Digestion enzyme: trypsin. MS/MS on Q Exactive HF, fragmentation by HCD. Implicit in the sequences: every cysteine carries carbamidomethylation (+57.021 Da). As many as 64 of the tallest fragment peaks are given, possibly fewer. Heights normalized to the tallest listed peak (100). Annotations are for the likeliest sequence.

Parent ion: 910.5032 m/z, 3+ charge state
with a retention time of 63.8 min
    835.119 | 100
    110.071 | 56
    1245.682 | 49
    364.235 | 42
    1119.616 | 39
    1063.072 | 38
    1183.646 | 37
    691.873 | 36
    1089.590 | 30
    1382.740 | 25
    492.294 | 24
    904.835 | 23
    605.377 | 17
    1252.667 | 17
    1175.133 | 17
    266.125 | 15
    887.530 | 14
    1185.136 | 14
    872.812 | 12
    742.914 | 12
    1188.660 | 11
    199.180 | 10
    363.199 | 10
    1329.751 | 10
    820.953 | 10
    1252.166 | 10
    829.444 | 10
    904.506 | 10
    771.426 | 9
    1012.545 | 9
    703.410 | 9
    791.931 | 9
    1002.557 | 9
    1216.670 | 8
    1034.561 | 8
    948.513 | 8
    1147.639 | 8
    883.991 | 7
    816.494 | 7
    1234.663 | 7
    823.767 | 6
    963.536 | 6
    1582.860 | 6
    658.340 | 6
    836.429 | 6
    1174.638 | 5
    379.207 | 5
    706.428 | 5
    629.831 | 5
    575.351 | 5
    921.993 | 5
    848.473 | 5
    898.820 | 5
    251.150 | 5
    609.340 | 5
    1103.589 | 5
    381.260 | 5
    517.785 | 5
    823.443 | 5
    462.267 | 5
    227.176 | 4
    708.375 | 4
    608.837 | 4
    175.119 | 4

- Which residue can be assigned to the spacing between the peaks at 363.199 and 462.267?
  Here the gap is 99.068, a match for valine (V) with its residue mass of 99.068.

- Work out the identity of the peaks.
  110.071 -> imm. H, 175.119 -> y1, 199.180 -> a2, 227.176 -> b2, 251.150 -> int. LH, 266.125 -> int. HQ, 363.199 -> y3, 364.235 -> b3, 379.207 -> int. LHQ, 462.267 -> y4, 492.294 -> b4, 517.785 -> b9++, 575.351 -> y5, 605.377 -> b5, 608.837 -> b11-H2O++, 609.340 -> b11-H2O++ isotope, 691.873 -> y13++, 703.410 -> y6, 706.428 -> b6, 742.914 -> b13++, 771.426 -> b14++, 791.931 -> y15++, 816.494 -> y7, 820.953 -> b15++, 835.119 -> y23+++, 848.473 -> y16++, 872.812 -> y24+++, 883.991 -> y17++, 887.530 -> y8, 904.506 -> precursor-H2O+++, 904.835 -> precursor-NH3+++, 921.993 -> b17++, 948.513 -> y18++, 963.536 -> b8, 1002.557 -> y9, 1012.545 -> y19++, 1034.561 -> b9, 1063.072 -> y20++, 1089.590 -> y10, 1119.616 -> y21++, 1147.639 -> b10, 1174.638 -> y22-H2O++, 1183.646 -> y22++, 1188.660 -> y11, 1216.670 -> b11-H2O, 1245.682 -> y12, 1252.166 -> y23++, 1252.667 -> y23++ isotope, 1329.751 -> b12-H2O, 1382.740 -> y13, 1582.860 -> y15

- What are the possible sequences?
  ILHQLTQEALSIHGVSDAIQLVSTR
Estimated confidence: 0.99
Other possibilities: none in contention